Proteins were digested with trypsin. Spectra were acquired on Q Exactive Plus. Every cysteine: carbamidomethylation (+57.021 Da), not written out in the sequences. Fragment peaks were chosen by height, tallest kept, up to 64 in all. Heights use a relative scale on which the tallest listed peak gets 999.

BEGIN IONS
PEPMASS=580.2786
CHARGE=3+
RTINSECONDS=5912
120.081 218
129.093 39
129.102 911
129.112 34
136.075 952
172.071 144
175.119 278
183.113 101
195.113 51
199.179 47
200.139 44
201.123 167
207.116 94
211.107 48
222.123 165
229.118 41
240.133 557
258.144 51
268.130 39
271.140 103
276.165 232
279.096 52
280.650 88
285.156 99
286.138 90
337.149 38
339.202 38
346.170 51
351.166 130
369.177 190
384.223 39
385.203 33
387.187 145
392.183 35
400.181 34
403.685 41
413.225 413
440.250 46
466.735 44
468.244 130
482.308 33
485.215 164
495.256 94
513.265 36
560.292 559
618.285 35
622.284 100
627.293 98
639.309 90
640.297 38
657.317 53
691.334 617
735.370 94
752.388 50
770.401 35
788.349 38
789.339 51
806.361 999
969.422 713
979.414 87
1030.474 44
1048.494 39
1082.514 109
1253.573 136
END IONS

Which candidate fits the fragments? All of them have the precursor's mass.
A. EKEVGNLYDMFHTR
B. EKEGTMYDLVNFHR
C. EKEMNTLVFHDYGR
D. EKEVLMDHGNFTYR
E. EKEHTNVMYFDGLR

The answer is A. Matching the b and y ions to the spectrum gives 20 for A, 3 for B, 3 for C, 5 for D and 4 for E.

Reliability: 0.99
Peak identities: y1 at 175.119, y2 at 276.165, y3 at 413.225, y3^2 at 207.116, y4 at 560.292, y4^2 at 280.650, y5 at 691.334, y5^2 at 346.170, y6 at 806.361, y6^2 at 403.685, y7 at 969.422, y7^2 at 485.215, y8 at 1082.514, y10 at 1253.573, y10^2 at 627.293, b2 at 258.144, b3 at 387.187, b6 at 657.317, b7 at 770.401, b9 at 1048.494, y6-H2O at 788.349, y6-NH3 at 789.339, y10-H2O^2 at 618.285, b2-H2O at 240.133, b3-H2O at 369.177, b4-H2O at 468.244, b6-H2O at 639.309, b6-NH3 at 640.297, b7-H2O at 752.388, b9-H2O at 1030.474, internal GN at 172.071, internal EV-CO at 201.123, internal EV-H2O at 211.107, internal EV at 229.118, internal EVG-H2O at 268.130, internal VGN at 271.140, internal YD at 279.096, internal GNL at 285.156, internal EVG at 286.138, internal VGNL at 384.223, internal LYD at 392.183, internal EVGN at 400.181, Imm-F at 120.081, Imm-R at 129.112, Imm-Y at 136.075